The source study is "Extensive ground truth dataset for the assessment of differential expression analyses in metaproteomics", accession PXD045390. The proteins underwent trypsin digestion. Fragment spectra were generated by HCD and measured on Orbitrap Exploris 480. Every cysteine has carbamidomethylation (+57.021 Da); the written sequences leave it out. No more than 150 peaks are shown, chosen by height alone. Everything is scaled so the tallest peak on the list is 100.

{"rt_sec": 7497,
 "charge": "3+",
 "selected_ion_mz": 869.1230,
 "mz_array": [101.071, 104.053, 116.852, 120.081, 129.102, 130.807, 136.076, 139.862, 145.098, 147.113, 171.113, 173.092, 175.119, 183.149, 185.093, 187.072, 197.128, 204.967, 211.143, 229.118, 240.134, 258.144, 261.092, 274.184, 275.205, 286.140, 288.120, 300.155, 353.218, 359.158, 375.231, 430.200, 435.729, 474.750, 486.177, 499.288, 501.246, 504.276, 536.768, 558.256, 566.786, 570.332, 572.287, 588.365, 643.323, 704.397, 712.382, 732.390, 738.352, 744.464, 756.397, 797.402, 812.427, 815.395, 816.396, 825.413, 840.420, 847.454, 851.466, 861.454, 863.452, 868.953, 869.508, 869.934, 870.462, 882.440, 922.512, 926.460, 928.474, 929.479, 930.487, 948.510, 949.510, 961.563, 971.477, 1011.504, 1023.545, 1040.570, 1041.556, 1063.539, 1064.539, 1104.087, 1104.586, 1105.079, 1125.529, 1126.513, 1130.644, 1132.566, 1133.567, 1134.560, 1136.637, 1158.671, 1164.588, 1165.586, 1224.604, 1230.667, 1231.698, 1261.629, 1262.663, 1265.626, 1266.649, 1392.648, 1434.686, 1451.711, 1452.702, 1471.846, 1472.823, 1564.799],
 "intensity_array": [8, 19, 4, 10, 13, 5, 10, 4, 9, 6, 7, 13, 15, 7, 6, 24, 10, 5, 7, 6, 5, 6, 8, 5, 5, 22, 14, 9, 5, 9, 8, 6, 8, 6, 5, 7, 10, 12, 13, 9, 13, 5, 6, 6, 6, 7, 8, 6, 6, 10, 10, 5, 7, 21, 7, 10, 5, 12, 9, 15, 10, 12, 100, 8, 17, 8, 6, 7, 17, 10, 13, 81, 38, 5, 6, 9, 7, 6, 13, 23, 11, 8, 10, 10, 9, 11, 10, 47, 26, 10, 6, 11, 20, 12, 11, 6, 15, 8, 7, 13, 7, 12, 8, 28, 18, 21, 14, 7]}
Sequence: TADAAGASGIILLGETTDPFSLETVR [weak] or TADAAGASGIILIGETTDPFSLETVR [very weak]
The I/L forms fit the peaks equally well.
Neutral mass: 2604.347 Da
Annotation (best match): 120.081 [imm. F] | 145.098 [a(2)] | 173.092 [b(2)] | 175.119 [y(1)] | 240.134 [internal-SGI-H2O] | 258.144 [internal-SGI] | 274.184 [y(2)] | 288.120 [b(3)] | 300.155 [internal-LGE] | 359.158 [b(4)] | 375.231 [y(3)] | 430.200 [b(5)] | 504.276 [y(4)] | 558.256 [b(7)] | 704.397 [y(6)] | 815.395 [b(10)] | 816.396 [b(10) 13C] | 851.466 [y(7)] | 863.452 [precursor-NH3^3+] | 928.474 [b(11)] | 929.479 [b(11) 13C] | 930.487 [y(8)-H2O] | 948.510 [y(8)] | 949.510 [y(8) 13C] | 1023.545 [b(12)-H2O] | 1041.556 [b(12)] | 1063.539 [y(9)] | 1064.539 [y(9) 13C] | 1136.637 [b(13)-H2O] | 1164.588 [y(10)] | 1165.586 [y(10) 13C] | 1265.626 [y(11)] | 1434.686 [y(13)-NH3] | 1451.711 [y(13)] | 1452.702 [y(13) 13C] | 1564.799 [y(14)]